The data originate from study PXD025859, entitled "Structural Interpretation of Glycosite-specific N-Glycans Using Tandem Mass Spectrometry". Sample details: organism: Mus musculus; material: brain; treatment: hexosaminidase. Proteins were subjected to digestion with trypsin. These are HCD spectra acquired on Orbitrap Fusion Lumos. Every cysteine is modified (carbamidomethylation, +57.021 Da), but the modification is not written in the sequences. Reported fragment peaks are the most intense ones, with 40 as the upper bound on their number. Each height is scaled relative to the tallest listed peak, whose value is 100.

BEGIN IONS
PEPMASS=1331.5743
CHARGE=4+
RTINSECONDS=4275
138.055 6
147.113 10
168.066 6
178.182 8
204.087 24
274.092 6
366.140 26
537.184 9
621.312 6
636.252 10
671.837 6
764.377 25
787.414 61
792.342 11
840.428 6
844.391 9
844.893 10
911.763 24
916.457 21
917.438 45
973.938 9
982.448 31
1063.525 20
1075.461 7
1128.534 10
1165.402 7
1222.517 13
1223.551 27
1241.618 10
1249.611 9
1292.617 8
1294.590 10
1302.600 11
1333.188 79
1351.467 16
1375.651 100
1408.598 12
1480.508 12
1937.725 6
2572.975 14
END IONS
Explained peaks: none made
Potential peptides: unknown
Observed mass: 5322.268 Da